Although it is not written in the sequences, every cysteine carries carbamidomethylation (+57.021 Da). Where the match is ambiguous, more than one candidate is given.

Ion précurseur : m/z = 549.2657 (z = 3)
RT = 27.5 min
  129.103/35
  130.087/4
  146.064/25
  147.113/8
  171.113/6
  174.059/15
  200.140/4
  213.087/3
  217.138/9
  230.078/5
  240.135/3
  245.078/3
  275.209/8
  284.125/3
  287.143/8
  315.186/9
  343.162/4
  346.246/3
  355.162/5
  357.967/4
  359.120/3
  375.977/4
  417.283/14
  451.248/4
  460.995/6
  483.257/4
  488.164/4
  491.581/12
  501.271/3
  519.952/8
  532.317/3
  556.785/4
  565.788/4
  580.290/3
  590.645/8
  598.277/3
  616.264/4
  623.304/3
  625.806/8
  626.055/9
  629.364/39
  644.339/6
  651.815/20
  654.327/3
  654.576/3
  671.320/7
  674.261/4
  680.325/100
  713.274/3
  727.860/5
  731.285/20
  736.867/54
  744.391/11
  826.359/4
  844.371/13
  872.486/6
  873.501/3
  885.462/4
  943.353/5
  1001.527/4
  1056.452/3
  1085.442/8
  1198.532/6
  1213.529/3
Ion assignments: y13++ = 680.33 | y14++ = 736.87 | y6 = 629.36 | y1-H2O = 129.10 | a1 = 146.06 | y12++ = 651.82 | b1 = 174.06 | y4 = 417.28 | y14+++ = 491.58 | y7 = 744.39 | y6++ = 315.19 | y1 = 147.11 | b2 = 287.14 | y2 = 275.21 | y13-H2O++ = 671.32 | y8 = 872.49 | LG internal = 171.11 | GGD internal = 230.08 | PDAA internal = 355.16 | y14-H2O++ = 727.86 | AK internal = 200.14 | y10++ = 565.79 | y1-NH3 = 130.09 | y9 = 1001.53 | PDAAK internal = 483.26 | y10-H2O++ = 556.79 | LGGD internal = 343.16 | y9++ = 501.27 | y11++ = 623.30 | GGDE internal = 359.12 | y3 = 346.25 | DE internal = 245.08 | PDA internal = 284.13 | DP internal = 213.09
Sequence: (ac)-MLGGDEEKDPDAAKK (99%)
Mass error: +5.3 ppm; Share of listed intensity explained: 72%; Cleavages seen: 13 of 14; Organism: Homo sapiens; Measured neutral mass: 1644.775 Da

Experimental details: Organism: Homo sapiens. The protease used was trypsin. Ions fragmented via HCD.